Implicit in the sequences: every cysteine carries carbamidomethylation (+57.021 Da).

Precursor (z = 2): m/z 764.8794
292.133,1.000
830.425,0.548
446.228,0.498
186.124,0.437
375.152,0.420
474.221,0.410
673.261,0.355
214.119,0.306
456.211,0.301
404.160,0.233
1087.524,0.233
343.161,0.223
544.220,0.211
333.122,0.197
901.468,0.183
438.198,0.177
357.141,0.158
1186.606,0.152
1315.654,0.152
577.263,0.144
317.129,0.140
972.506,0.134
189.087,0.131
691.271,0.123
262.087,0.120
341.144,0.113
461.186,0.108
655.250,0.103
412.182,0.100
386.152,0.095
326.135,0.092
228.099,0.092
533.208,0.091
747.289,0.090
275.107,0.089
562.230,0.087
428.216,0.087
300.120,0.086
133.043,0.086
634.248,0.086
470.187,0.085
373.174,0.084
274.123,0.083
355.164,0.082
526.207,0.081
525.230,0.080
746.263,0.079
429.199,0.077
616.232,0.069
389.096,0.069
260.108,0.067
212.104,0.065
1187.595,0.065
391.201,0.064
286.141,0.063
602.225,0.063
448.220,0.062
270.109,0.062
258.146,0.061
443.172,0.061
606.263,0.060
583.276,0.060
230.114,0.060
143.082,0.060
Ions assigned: 186.124 (a2) | 214.119 (b2) | 286.141 (internal VDA) | 326.135 (b3-NH3) | 343.161 (b3) | 355.164 (internal PQE) | 470.187 (internal PQED) | 583.276 (internal PQEDL) | 830.425 (y7) | 901.468 (y8) | 972.506 (y9) | 1087.524 (y10) | 1186.606 (y11) | 1315.654 (y12)
Leading candidate: NVEVDAAPQEDLTK
Confidence: fairly confident, 90%
Alternatives: none in contention
PTMs: none | Theoretical neutral mass: 1527.7417 Da | Mass error: +1.7 ppm | Matched intensity: 27% | Bonds covered: 6 of 13 | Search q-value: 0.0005 | Precursor neutral mass: 1527.744 Da

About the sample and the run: Sample: Danio rerio. The protein sample was treated with trypsin for digestion. For these measurements the instrument was Orbitrap Exploris 480 and fragmentation was done by HCD.